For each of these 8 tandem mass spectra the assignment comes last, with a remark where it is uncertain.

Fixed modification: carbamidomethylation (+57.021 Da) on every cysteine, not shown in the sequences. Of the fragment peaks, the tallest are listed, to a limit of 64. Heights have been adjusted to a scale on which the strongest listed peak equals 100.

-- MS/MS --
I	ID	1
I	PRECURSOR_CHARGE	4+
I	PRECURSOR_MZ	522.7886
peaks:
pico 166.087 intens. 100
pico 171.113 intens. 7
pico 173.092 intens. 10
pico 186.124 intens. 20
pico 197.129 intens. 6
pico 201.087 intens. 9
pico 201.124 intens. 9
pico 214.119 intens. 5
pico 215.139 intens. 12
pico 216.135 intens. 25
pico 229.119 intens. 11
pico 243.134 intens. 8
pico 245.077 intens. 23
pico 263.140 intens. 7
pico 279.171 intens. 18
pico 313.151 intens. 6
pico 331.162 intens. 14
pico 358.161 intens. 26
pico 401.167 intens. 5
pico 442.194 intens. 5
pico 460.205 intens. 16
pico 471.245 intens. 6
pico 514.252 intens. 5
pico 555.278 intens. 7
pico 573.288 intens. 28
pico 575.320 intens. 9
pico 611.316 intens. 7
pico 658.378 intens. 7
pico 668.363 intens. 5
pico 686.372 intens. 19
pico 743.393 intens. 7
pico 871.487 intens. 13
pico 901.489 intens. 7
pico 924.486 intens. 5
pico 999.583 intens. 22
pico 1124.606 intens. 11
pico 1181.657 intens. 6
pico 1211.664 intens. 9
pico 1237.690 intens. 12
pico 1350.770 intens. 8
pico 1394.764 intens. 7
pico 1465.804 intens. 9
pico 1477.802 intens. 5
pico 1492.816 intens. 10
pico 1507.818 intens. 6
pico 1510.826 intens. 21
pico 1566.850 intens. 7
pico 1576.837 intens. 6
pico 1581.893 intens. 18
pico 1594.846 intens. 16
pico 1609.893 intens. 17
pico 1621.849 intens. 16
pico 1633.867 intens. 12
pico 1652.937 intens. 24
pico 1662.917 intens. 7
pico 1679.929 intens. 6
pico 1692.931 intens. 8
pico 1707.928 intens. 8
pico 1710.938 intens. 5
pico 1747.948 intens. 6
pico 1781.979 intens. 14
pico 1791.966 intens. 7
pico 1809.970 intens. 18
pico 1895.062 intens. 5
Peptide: SKDELLGKKPDGKNVAELF
How sure: near certain, 99%
Theoretical neutral mass: 2087.1263 Da
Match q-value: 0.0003
Protein match: phenylalanine--tRNA ligase (fars-2, G5ECI8)
Neutral mass: 2087.125 Da
Annotation: y_1 (166.087) | y_2 (279.171) | b_2 (216.135) | b_3 (331.162) | b_4 (460.205) | b_5 (573.288) | b_6 (686.372) | b_7 (743.393) | b_8 (871.487) | b_9 (999.583) | b_11 (1211.664) | b_14 (1510.826) | b_15 (1609.893) | b_17 (1809.970) | b_3-H2O (313.151) | b_4-H2O (442.194) | b_5-H2O (555.278) | b_6-H2O (668.363) | b_14-H2O (1492.816) | b_16-H2O (1662.917) | b_17-H2O (1791.966) | a_6 (658.378) | a_15 (1581.893) | a_17 (1781.979) | int. LG (171.113) | int. AE-CO (173.092) | int. GK (186.124) | int. AE (201.087) | int. NV (214.119) | int. EL-CO (215.139) | int. EL (243.134) | int. DE (245.077) | int. DEL (358.161) | int. DELL (471.245) | int. PDGKNV (611.316)

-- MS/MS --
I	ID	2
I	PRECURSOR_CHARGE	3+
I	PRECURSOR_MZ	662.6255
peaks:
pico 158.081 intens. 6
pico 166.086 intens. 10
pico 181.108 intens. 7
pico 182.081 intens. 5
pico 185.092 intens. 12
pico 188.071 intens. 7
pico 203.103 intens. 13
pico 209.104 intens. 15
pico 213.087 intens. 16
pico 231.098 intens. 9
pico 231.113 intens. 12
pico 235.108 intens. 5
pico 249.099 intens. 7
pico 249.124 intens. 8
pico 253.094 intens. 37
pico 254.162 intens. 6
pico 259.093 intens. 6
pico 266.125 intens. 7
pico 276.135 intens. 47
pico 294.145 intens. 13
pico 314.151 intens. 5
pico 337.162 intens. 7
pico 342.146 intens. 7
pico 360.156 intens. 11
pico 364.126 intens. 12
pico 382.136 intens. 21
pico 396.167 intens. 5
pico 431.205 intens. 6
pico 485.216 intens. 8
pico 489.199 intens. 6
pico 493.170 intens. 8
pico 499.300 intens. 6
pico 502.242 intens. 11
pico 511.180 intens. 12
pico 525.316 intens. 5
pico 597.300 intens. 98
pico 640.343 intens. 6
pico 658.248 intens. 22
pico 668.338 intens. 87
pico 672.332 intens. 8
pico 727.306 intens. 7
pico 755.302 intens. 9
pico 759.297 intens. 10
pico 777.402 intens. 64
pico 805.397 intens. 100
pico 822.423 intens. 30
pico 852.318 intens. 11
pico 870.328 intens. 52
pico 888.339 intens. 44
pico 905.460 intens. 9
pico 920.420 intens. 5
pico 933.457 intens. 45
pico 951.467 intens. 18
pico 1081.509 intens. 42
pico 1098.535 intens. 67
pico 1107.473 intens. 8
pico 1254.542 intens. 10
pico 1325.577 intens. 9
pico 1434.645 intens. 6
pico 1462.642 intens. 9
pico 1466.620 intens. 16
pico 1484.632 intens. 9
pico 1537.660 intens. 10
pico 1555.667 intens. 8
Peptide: ETFEEHDPREVDAHQF
How sure: very likely, 90%
Theoretical neutral mass: 1984.8551 Da
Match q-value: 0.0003
Protein match: Succinate--CoA ligase [GDP-forming] subunit beta, mitochondrial (sucg-1, P53589)
Neutral mass: 1984.855 Da
Annotation: y_1 (166.086) | y_2 (294.145) | y_3 (431.205) | y_4 (502.242) | y_9 (1098.535) | b_2 (231.098) | b_7 (888.339) | b_12 (1484.632) | b_13 (1555.667) | y_2-H2O (276.135) | y_4-NH3 (485.216) | y_9-NH3 (1081.509) | y_12-NH3 (1462.642) | b_2-H2O (213.087) | b_3-H2O (360.156) | b_4-H2O (489.199) | b_6-H2O (755.302) | b_7-H2O (870.328) | b_12-H2O (1466.620) | b_13-H2O (1537.660) | a_2 (203.103) | int. AHQ (337.162) | int. EHD-H2O (364.126) | int. EHD (382.136) | int. EEHD (511.180) | int. PREVD (597.300) | int. PREVDA (668.338)

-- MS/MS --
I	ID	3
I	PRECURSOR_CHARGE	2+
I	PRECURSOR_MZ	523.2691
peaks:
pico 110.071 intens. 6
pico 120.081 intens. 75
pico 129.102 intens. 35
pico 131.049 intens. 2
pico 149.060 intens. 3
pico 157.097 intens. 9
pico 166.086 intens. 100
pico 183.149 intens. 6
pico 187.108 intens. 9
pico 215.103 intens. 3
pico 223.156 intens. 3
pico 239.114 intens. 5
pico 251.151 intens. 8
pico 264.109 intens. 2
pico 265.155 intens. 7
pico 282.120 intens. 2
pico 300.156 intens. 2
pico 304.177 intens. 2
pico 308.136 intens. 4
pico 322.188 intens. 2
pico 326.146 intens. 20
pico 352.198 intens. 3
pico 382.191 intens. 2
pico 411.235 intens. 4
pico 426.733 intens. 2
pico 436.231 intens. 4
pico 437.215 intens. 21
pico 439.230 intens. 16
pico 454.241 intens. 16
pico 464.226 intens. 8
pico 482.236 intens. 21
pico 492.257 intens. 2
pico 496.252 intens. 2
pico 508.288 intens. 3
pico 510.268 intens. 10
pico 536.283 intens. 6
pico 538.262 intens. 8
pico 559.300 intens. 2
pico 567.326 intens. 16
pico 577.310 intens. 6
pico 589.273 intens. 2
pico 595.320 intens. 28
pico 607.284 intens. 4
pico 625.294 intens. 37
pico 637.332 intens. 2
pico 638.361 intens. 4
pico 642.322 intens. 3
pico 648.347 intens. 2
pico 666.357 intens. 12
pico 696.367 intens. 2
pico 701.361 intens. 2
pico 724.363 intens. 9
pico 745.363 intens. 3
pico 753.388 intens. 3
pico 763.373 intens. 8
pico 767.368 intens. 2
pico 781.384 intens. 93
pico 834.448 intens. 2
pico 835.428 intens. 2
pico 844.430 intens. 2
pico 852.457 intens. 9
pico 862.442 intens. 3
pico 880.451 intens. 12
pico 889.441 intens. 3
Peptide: GVSTHLADVF
How sure: near certain, 99%
Theoretical neutral mass: 1044.5240 Da
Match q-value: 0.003
Protein match: Aspartic protease 1 (asp-1, G5EEI4)
Neutral mass: 1044.524 Da
Annotation: y_1 (166.086) | y_2 (265.155) | y_6 (701.361) | y_8 (889.441) | b_2 (157.097) | b_5 (482.236) | b_6 (595.320) | b_7 (666.357) | b_8 (781.384) | b_9 (880.451) | b_5-H2O (464.226) | b_6-H2O (577.310) | b_7-H2O (648.347) | b_8-H2O (763.373) | b_8-H2O++ (382.191) | b_9-H2O (862.442) | a_2 (129.102) | a_5 (454.241) | a_6 (567.326) | a_7 (638.361) | a_8 (753.388) | a_9 (852.457) | int. VS (187.108) | int. DV (215.103) | int. HL-CO (223.156) | int. TH (239.114) | int. HL (251.151) | int. LAD (300.156) | int. STH-H2O (308.136) | int. HLA (322.188) | int. STH (326.146) | int. THL (352.198) | int. HLAD (437.215) | int. STHL (439.230) | imm H (110.071) | imm F (120.081)

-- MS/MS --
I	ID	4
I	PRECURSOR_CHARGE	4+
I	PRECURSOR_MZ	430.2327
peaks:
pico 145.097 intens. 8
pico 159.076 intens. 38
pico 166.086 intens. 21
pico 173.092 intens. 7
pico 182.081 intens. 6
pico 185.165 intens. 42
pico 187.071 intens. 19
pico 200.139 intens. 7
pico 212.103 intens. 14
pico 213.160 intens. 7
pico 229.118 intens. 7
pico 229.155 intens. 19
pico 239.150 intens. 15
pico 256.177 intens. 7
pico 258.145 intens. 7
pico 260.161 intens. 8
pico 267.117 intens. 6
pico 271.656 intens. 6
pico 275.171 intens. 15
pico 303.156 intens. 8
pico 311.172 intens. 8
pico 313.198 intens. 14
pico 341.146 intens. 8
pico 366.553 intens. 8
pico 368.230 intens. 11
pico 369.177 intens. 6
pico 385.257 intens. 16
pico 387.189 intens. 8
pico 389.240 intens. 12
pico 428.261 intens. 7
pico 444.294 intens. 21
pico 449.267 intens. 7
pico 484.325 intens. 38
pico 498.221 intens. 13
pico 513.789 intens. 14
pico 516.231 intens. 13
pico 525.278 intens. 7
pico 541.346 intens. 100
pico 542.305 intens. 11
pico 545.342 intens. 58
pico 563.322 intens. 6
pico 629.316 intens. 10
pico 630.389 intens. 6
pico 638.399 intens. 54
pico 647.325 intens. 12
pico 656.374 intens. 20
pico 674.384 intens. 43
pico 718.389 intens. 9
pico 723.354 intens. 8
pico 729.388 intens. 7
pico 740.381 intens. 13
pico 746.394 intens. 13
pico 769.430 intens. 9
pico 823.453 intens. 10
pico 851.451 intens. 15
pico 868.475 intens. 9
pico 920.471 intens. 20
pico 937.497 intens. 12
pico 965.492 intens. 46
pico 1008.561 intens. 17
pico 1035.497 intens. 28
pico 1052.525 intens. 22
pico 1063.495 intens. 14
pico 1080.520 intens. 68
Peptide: DQRSPRPENPGVRPL
How sure: very likely, 90%
Theoretical neutral mass: 1716.9020 Da
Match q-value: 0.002
Protein match: Hydroxyacid-oxoacid transhydrogenase, mitochondrial (hphd-1, Q9U2M4)
Neutral mass: 1716.902 Da
Annotation: y_2 (229.155) | y_3 (385.257) | y_4 (484.325) | y_5 (541.346) | y_6 (638.399) | b_6 (740.381) | b_9 (1080.520) | y_3-NH3 (368.230) | b_6-NH3 (723.354) | b_9-NH3 (1063.495) | a_9 (1052.525) | int. GVR (313.198) | int. PEN (341.146)

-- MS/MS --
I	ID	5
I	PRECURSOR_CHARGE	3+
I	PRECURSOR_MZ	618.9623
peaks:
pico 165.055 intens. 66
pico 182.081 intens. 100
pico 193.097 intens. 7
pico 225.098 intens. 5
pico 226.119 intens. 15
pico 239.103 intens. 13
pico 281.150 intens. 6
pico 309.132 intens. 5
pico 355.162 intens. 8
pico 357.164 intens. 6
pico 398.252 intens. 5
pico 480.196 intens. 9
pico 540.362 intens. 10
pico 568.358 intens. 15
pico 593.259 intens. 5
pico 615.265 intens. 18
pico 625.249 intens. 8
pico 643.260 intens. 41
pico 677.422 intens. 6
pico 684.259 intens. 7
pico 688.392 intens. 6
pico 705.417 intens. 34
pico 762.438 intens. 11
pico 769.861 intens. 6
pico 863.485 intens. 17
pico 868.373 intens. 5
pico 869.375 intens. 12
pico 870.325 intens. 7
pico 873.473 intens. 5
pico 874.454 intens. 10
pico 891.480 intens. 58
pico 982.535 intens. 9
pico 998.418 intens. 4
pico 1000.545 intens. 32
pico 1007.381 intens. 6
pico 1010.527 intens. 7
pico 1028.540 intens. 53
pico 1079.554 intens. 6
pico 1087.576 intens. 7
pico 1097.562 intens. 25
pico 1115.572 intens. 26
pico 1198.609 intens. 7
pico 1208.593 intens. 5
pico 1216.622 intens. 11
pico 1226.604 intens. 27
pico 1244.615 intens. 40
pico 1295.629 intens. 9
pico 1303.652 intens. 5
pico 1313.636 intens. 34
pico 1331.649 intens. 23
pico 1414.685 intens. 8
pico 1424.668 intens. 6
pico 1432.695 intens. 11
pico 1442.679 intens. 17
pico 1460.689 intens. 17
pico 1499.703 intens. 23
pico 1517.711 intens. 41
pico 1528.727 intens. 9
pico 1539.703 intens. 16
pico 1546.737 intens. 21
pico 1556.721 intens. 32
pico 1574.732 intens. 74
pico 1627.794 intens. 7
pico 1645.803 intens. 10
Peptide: QIRGIHGEHSESEGGVY
How sure: toss-up, 50%
Runners-up: QLRGIHGEHSESEGGVY - toss-up, 50%
Neutral mass: 1853.865 Da
Annotation for the leading candidate: y_1 (182.081) | y_2 (281.150) | b_3 (398.252) | b_5 (568.358) | b_6 (705.417) | b_7 (762.438) | b_8 (891.480) | b_9 (1028.540) | b_10 (1115.572) | b_11 (1244.615) | b_12 (1331.649) | b_13 (1460.689) | b_14 (1517.711) | b_15 (1574.732) | y_6-H2O (593.259) | b_6-NH3 (688.392) | b_8-H2O (873.473) | b_8-NH3 (874.454) | b_9-H2O (1010.527) | b_10-H2O (1097.562) | b_11-H2O (1226.604) | b_12-H2O (1313.636) | b_13-H2O (1442.679) | b_14-H2O (1499.703) | b_15-H2O (1556.721) | a_5 (540.362) | a_6 (677.422) | a_8 (863.485) | a_9 (1000.545) | a_10 (1087.576) | a_11 (1216.622) | a_12 (1303.652) | a_13 (1432.695) | a_15 (1546.737) | int. HS (225.098)

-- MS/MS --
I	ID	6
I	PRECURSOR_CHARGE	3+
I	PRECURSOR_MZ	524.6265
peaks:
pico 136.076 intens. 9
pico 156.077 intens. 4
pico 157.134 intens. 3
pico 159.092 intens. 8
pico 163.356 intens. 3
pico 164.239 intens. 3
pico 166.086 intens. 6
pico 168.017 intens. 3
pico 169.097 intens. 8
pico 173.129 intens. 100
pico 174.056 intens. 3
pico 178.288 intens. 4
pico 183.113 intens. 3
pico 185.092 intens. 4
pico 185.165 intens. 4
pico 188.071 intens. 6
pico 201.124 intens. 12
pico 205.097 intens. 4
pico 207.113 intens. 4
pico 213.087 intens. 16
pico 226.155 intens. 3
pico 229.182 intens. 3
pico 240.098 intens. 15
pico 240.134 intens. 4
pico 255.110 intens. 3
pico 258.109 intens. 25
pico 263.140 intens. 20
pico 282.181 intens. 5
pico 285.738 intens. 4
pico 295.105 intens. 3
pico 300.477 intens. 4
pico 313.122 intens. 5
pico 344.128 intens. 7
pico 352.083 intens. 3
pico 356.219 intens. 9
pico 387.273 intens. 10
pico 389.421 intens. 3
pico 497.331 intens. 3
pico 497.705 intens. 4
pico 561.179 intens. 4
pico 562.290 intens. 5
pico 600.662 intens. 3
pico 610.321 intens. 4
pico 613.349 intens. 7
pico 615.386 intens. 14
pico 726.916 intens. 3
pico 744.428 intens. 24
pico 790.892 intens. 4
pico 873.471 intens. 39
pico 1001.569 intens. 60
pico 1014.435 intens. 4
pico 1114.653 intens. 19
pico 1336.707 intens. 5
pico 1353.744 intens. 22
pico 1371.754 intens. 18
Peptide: TVEQIKEELDRVL
How sure: near certain, 99%
Theoretical neutral mass: 1570.8566 Da
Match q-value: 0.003
Protein match: Protein mac-1 (mac-1, Q9NAG4)
Neutral mass: 1570.858 Da
Annotation: y_3 (387.273) | y_5 (615.386) | y_6 (744.428) | y_7 (873.471) | y_8 (1001.569) | y_9 (1114.653) | y_11 (1371.754) | b_2 (201.124) | y_10-NH3++ (613.349) | y_11-H2O (1353.744) | y_12-H2O++ (726.916) | b_2-H2O (183.113) | a_2 (173.129) | int. EQ-H2O (240.098) | int. EQ (258.109)

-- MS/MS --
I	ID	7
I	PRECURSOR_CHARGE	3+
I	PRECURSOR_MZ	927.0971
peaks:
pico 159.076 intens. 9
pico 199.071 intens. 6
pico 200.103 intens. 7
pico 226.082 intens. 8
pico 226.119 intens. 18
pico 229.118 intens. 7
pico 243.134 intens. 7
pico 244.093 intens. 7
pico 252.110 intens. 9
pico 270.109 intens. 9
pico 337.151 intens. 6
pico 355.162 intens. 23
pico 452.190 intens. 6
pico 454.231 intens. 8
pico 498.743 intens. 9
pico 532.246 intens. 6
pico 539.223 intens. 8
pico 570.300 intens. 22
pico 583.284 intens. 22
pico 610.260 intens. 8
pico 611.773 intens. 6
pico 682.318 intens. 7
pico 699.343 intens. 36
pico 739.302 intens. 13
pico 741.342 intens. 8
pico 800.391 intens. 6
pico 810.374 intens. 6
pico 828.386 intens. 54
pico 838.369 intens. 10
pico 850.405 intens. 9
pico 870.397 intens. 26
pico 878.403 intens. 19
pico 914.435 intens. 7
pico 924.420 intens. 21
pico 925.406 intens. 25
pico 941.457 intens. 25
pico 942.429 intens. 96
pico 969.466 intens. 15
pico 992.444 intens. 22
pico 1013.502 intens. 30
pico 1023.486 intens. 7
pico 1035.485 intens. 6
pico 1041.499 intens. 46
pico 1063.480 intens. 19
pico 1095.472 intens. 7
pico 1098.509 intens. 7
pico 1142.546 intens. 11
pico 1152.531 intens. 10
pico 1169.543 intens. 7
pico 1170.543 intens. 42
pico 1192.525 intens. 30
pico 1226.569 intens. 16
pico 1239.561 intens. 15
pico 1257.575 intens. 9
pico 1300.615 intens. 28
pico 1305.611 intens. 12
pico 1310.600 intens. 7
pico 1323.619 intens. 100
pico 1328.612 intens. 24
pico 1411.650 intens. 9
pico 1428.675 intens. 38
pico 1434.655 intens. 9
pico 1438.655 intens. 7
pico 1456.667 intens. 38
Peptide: QRADVEENVESAQPGAEVGTEHNAEL
How sure: near certain, 99%
Theoretical neutral mass: 2778.2693 Da
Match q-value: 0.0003
Protein match: Large ribosomal subunit protein mL44 (mrpl-44, P34384)
Neutral mass: 2778.269 Da
Annotation: y_5 (583.284) | y_8 (870.397) | y_9 (969.466) | y_10 (1098.509) | y_11 (1169.543) | y_12 (1226.569) | y_13 (1323.619) | b_5 (570.300) | b_6 (699.343) | b_7 (828.386) | b_8 (942.429) | b_9 (1041.499) | b_10 (1170.543) | b_11 (1257.575) | b_12 (1328.612) | b_13 (1456.667) | y_2-H2O (243.134) | y_13-H2O (1305.611) | y_14-NH3 (1434.655) | b_6-NH3 (682.318) | b_7-H2O (810.374) | b_8-H2O (924.420) | b_8-NH3 (925.406) | b_9-H2O (1023.486) | b_10-H2O (1152.531) | b_11-H2O (1239.561) | b_12-H2O (1310.600) | b_13-H2O (1438.655) | a_7 (800.391) | a_8 (914.435) | a_9 (1013.502) | a_10 (1142.546) | a_12 (1300.615) | a_13 (1428.675) | int. SA (159.076) | int. AQ (200.103) | int. EN-H2O (226.082) | int. QP (226.119) | int. VE (229.118) | int. EN (244.093) | int. HN (252.110) | int. PGAE (355.162) | int. EHNA (452.190) | int. PGAEV (454.231)

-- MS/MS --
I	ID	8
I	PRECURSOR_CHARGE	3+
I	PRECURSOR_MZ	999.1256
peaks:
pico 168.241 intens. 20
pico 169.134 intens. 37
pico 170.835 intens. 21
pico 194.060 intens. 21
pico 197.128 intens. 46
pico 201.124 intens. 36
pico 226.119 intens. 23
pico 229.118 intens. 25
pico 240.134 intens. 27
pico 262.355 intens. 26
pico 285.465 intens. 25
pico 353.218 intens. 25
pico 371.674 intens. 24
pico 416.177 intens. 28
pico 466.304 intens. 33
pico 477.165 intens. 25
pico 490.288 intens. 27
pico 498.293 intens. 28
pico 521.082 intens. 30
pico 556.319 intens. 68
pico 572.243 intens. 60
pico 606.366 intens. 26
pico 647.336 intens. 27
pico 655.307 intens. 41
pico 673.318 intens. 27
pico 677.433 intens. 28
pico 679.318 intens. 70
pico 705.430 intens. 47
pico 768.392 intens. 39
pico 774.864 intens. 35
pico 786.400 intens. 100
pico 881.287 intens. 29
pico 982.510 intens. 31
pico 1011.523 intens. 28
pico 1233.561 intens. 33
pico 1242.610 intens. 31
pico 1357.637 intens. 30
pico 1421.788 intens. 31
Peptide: DGKDKELPVMEDIDLSDVDM[Oxidation]DEKTEL
How sure: very likely, 90%
Theoretical neutral mass: 2994.3573 Da
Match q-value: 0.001
Protein match: protein disulfide-isomerase (CELE_Y49E10.4, Q9XTU8)
Neutral mass: 2994.355 Da
Annotation: y_4 (490.288) | b_4 (416.177) | b_6 (673.318) | b_7 (786.400) | b_9 (982.510) | b_11 (1242.610) | b_12 (1357.637) | b_12++ (679.318) | b_6-H2O (655.307) | b_7-H2O (768.392) | int. DVDM[Oxidation] (477.165) | int. PVMED (572.243)

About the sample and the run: The specimen is from Caenorhabditis elegans. Proteolytic enzyme: chymotrypsin.